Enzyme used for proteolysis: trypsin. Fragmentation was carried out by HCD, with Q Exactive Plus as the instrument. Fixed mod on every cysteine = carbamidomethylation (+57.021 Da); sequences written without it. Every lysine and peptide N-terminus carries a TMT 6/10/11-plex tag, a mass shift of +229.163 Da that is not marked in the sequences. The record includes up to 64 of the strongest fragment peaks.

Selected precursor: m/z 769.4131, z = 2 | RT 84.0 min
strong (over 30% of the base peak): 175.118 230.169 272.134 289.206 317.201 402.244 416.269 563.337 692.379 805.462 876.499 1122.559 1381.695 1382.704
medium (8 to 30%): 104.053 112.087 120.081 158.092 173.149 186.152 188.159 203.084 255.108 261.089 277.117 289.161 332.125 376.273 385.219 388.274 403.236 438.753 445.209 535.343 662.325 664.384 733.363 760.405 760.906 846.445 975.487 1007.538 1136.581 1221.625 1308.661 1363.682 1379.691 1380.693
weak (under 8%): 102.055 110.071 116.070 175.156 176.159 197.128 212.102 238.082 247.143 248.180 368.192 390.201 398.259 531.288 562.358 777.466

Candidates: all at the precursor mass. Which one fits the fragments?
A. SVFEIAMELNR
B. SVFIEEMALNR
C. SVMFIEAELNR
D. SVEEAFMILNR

(A)
Matches (b and y ions) = 18 for A, 12 for B, 10 for C and 8 for D.

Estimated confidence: high, 99%
Fragment ions: y1 (175.118), y2 (289.161), y3 (402.244), y4 (531.288), y5 (662.325), y6 (733.363), y7 (846.445), y8 (975.487), y9 (1122.559), y10 (1221.625), b1 (317.201), b2 (416.269), b3 (563.337), b4 (692.379), b5 (805.462), b6 (876.499), b7 (1007.538), b8 (1136.581), y1-NH3 (158.092), y2-NH3 (272.134), y3-NH3 (385.219), b2-H2O (398.259), a1 (289.206), a2 (388.274), a3 (535.343), a4 (664.384), a5 (777.466), precursor-H2O^2+ (760.405), precursor-NH3^2+ (760.906), int AM (203.084), int VF (247.143), int ME (261.089), int FE (277.117), int AME (332.125), int FEI (390.201), int EIAM (445.209), imm(E) (102.055), imm(M) (104.053), imm(R-NH3) (112.087), imm(F) (120.081), intact tag (230.169)